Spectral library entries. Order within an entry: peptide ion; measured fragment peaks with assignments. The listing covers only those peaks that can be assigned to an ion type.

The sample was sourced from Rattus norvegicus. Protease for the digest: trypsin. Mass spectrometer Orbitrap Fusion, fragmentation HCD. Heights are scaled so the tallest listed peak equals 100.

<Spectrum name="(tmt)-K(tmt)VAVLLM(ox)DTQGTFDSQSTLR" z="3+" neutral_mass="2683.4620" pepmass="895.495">
<mass>120.080 175.119 230.170 271.176 294.217 343.752 379.271 428.804 485.347 541.889 559.433 587.427 604.339 686.497 691.372 757.533 806.399 828.607 856.601 953.466 969.685 1054.514 1111.537 1222.566 1340.638</mass>
<h>15 20 43 6 8 22 100 72 66 23 6 19 6 11 45 25 9 9 25 10 10 7 21 6 9</h>
<annotation>"immonium F" "y1" "intact tag" "y2-NH3" "b1++" "b2++" "b3++" "b4++" "b5++" "b6++" "a1" "b1" "y5" "b2" "y6" "b3" "y7" "a4" "b4" "y8" "b5" "y9" "y10" "y11-NH3" "y12"</annotation>
</Spectrum>
Conf.: high

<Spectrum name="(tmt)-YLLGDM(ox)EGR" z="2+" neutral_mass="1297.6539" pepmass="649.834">
<mass>158.092 175.119 215.114 230.170 232.140 343.173 361.183 365.239 393.234 444.220 478.323 506.318 508.218 559.247 591.407 616.269 617.835 619.402 676.424 729.352 763.456 791.450 842.436 874.487 1003.529</mass>
<h>11 11 6 36 30 5 6 20 34 41 7 30 3 2 4 8 100 16 8 11 8 45 15 7 8</h>
<annotation>"y1-NH3" "y1" "y2-NH3" "intact tag" "y2" "y3-H2O" "y3" "a1" "b1" "y4-CH4SO" "a2" "b2" "y4" "y5-CH4SO" "a3" "y6-CH4SO" "precursor-CH4SO++" "b3" "b4" "y7-CH4SO" "a5" "b5" "y8-CH4SO" "b6-CH4SO" "b7-CH4SO"</annotation>
</Spectrum>
Conf.: high

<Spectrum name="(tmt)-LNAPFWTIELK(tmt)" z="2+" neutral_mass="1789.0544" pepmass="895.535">
<mass>120.081 159.091 217.133 230.170 245.128 283.140 315.259 343.254 376.276 429.302 431.207 457.297 489.360 500.339 528.334 532.255 618.402 625.386 731.486 744.460 772.455 774.383 832.533 930.537 958.532 1018.612 1031.588 1041.570 1059.581 1165.683 1172.664 1262.732 1301.706 1333.766</mass>
<h>8 11 11 100 10 3 21 34 38 14 6 70 28 34 43 7 19 4 16 10 21 3 17 10 10 12 3 5 12 4 3 15 5 4</h>
<annotation>"immonium F" "immonium W" "internal PF-CO" "intact tag" "internal PF" "internal NAP" "a1" "b1" "y1" "a2" "internal PFW" "b2" "y2" "a3" "b3" "internal PFWT" "y3" "b4" "y4" "a5" "b5" "internal PFWTIE" "y5" "a6" "b6" "y6" "a7" "b7-H2O" "b7" "y7" "b8" "y8" "b9" "y9"</annotation>
</Spectrum>
Conf.: high